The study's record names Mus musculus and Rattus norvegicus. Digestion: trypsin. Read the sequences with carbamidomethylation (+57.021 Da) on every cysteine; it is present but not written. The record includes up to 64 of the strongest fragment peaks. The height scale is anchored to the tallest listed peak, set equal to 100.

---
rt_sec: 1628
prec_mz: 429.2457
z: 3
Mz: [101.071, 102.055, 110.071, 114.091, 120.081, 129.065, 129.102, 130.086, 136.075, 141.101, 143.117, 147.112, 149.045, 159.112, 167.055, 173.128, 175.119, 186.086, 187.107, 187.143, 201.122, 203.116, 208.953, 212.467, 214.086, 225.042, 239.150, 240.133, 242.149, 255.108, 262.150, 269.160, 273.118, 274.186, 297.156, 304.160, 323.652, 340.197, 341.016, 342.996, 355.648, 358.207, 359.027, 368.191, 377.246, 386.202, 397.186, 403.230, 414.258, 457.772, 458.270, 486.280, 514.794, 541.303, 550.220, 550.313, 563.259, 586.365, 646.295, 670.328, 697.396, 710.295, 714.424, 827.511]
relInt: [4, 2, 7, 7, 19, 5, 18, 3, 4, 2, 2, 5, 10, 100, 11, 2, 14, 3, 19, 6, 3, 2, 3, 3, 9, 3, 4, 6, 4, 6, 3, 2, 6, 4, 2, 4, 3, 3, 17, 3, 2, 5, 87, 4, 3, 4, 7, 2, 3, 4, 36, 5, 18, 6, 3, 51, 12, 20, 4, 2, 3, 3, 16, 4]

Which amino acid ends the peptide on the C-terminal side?
Residue: arginine (R).

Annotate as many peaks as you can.
175.12 = y1, 262.15 = y2, 458.27 = y4, 586.37 = y5, 714.42 = y6, 827.51 = y7, 414.26 = y7²⁺, 457.77 = y8²⁺, 486.28 = y9²⁺, 514.79 = y10²⁺, 550.31 = y11²⁺, 187.11 = b2, 697.40 = y6-NH3, 541.30 = y11-H2O²⁺, 240.13 = b3-H2O, 297.16 = b4-H2O, 159.11 = a2, 129.07 = internal AG, 173.13 = internal SL-CO, 186.09 = internal AGG, 201.12 = internal SL, 242.15 = internal LQ, 273.12 = internal AGGS, 386.20 = internal GSLQ, 101.07 = imm(Q)

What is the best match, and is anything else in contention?
  SVAGGSLQKPVSR: confident

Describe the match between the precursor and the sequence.
The m/z calculates to 429.2456, so the error is +0.2 ppm.

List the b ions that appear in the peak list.
b2.